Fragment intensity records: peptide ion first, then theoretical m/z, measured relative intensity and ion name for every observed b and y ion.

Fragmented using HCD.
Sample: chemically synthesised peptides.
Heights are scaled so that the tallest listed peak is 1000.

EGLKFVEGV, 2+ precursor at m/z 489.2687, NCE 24
118.086 340 y(1); 175.108 1000 y(2); 187.071 50 b(2); 300.155 20 b(3); 304.150 170 y(3)
403.219 30 y(4); 428.250 20 b(4); 430.729 30 b(8)^2; 550.287 60 y(5); 575.319 30 b(5)
674.387 160 b(6); 678.382 130 y(6); 791.466 50 y(7); 803.430 360 b(7); 848.488 30 y(8)
860.451 200 b(8)

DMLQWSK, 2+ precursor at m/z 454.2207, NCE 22
147.113 90 y(1); 234.145 80 y(2); 247.075 380 b(2); 331.187 70 y(5)^2; 360.159 70 b(3)
396.707 50 y(6)^2; 420.224 210 y(3); 488.217 50 b(4); 548.283 340 y(4); 661.367 1000 y(5)
674.297 10 b(5); 761.329 20 b(6); 792.407 40 y(6)

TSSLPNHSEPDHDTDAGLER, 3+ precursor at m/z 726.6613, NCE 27
175.119 10 y(1); 189.087 70 b(2); 276.119 110 b(3); 389.203 30 b(4); 507.236 110 y(9)^2
545.304 90 y(5); 613.276 170 y(11)^2; 651.789 30 b(12)^2; 660.331 30 y(6); 709.303 170 b(13)^2
721.313 390 y(13)^2; 759.826 50 b(14)^2; 761.379 100 y(7); 789.843 130 y(14)^2; 817.340 40 b(15)^2
846.864 40 y(15)^2; 876.406 90 y(8); 881.369 30 b(17)^2; 895.390 1000 y(16)^2; 953.432 80 b(9)
995.448 210 y(18)^2; 1002.432 40 b(19)^2; 1038.964 30 y(19)^2; 1165.512 40 b(11); 1225.544 70 y(11)
1874.815 30 b(18)

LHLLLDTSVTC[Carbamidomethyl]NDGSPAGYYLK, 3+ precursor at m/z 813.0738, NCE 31
147.113 180 y(1); 251.150 520 b(2); 260.197 170 y(2); 364.234 620 b(3); 406.221 240 y(7)^2
423.260 320 y(3); 477.318 280 b(4); 547.316 80 b(10)^2; 586.324 90 y(4); 590.402 180 b(5)
643.345 240 y(5); 705.429 220 b(6); 714.382 120 y(6); 806.477 180 b(7); 811.435 1000 y(7)
893.509 170 b(8); 897.938 290 b(17)^2; 898.467 290 y(8); 955.488 500 y(9); 992.578 110 b(9)
1070.515 310 y(10); 1184.558 280 y(11); 1344.589 90 y(12); 1445.637 90 y(13)

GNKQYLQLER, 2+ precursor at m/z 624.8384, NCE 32
172.072 60 b(2); 175.119 190 y(1); 300.167 100 b(3); 304.162 80 y(2); 417.246 130 y(3)
428.225 180 b(4); 539.306 260 y(8)^2; 545.304 240 y(4); 591.289 50 b(5); 596.328 30 y(9)^2
658.388 400 y(5); 704.373 30 b(6); 821.452 1000 y(6); 832.431 10 b(7); 949.510 780 y(7)
1077.605 80 y(8)

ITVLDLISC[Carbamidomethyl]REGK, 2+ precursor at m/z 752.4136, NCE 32
147.113 90 y(1); 204.134 90 y(2); 215.139 526 b(2); 314.207 295 b(3); 542.318 282 b(5)
595.814 51 y(10)^2; 645.348 77 y(11)^2; 649.309 128 y(5); 655.403 64 b(6); 695.872 77 y(12)^2
736.341 1000 y(6); 849.425 551 y(7); 962.509 256 y(8); 1077.536 449 y(9); 1190.620 256 y(10)

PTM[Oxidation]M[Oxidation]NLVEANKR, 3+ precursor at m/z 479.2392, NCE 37
175.119 290 y(1); 199.108 20 b(2); 209.132 10 y(3)^2; 244.651 30 y(4)^2; 303.214 60 y(2)
309.172 20 y(5)^2; 346.143 70 b(3); 358.706 20 y(6)^2; 417.257 80 y(3); 472.270 10 y(8)^2
488.294 360 y(4); 493.179 70 b(4); 607.221 480 b(5); 617.337 1000 y(5); 716.405 490 y(6)
720.305 110 b(6); 829.489 40 y(7); 943.532 40 y(8)

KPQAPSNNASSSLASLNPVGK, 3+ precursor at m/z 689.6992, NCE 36
147.113 80 y(1); 204.134 370 y(2); 226.155 130 b(2); 261.655 10 b(5)^2; 303.203 70 y(3)
354.214 110 b(3); 362.193 20 b(7)^2; 400.255 1000 y(4); 419.214 320 b(8)^2; 425.251 280 b(4)
454.733 190 b(9)^2; 498.249 70 b(10)^2; 514.298 270 y(5); 609.336 80 b(6); 627.382 140 y(6)
714.414 370 y(7); 723.378 340 b(7); 785.452 530 y(8); 837.421 220 b(8); 898.536 100 y(9)
908.458 140 b(9); 985.568 80 y(10); 995.490 50 b(10); 1072.600 80 y(11); 1082.522 30 b(11)
1159.632 70 y(12); 1169.555 50 b(12)

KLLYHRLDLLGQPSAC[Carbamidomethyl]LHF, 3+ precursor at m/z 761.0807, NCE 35
166.086 65 y(1); 242.186 118 b(2); 303.145 1000 y(2); 355.270 97 b(3); 406.250 22 b(6)^2
518.334 43 b(4); 520.306 387 b(8)^2; 576.260 107 y(4); 576.848 194 b(9)^2; 633.390 140 b(10)^2
647.297 107 y(5); 655.393 54 b(5); 661.901 140 b(11)^2; 725.930 247 b(12)^2; 734.329 151 y(6)
811.494 22 b(6); 813.925 32 y(14)^2; 817.972 32 b(14)^2; 831.382 527 y(7); 853.491 32 b(15)^2
882.454 75 y(15)^2; 933.506 107 b(16)^2; 963.986 65 y(16)^2; 990.048 22 b(17)^2; 1016.462 97 y(9)
1020.528 86 y(17)^2; 1039.605 97 b(8); 1077.070 43 y(18)^2; 1129.546 22 y(10); 1152.689 43 b(9)
1242.630 11 y(11); 1265.773 32 b(10); 1322.794 86 b(11)